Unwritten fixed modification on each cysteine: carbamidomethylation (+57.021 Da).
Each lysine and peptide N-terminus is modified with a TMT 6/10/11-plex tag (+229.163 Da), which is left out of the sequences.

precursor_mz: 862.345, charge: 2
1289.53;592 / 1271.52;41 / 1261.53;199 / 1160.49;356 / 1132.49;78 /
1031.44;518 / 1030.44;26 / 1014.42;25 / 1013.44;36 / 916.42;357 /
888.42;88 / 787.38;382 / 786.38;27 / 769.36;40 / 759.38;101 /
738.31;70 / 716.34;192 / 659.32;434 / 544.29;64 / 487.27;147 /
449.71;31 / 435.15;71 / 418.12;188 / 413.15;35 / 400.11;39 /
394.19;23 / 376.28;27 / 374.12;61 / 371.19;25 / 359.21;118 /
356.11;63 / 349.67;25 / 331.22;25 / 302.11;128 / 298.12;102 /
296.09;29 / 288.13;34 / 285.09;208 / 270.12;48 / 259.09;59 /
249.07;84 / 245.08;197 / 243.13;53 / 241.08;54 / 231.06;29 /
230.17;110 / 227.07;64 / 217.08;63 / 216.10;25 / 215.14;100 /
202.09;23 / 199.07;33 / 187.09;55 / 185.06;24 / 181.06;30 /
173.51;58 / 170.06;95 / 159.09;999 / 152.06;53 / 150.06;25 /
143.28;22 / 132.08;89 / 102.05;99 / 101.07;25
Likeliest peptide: EQGDGAEDEEWDD [0.99]
PTMs: only the fixed ones
Chemical formula: C67[13C]4H99N16[15N]O33
Monoisotopic mass: 1722.6696 Da
Precursor neutral mass: 1722.675 Da
Annotation:
101.07: Imm-Q
102.05: Imm-E
159.09: Imm-W
217.08: internal ED-CO
227.07: internal ED-H2O
230.17: whole tag
231.06: y2-H2O
241.08: internal EE-H2O
245.08: internal ED
249.07: y2
259.09: internal EE
302.11: internal WD
331.22: a1
356.11: internal EDE-H2O
359.21: b1
374.12: internal EDE
435.15: y3
487.27: b2
544.29: b3
659.32: b4
716.34: b5
759.38: a6
769.36: b6-H2O
787.38: b6
888.42: a7
916.42: b7
1013.44: b8-H2O
1014.42: b8-NH3
1031.44: b8
1132.49: a9
1160.49: b9
1261.53: a10
1271.52: b10-H2O
1289.53: b10

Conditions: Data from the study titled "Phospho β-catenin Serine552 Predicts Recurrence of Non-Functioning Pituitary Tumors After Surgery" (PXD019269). The sample analysed here came from Homo sapiens. The sample: material: pituitary tumour tissue; clinical group: non-functioning pituitary tumour; extract: TiO2 phosphopeptide enrichment; tmt channels: non-invasive/non-recurrent (126), invasive (127, 129), recurrent (130); fraction: bRPLC fraction 3. The protease here was trypsin. Acquisition details: instrument LTQ Orbitrap, fragmentation HCD.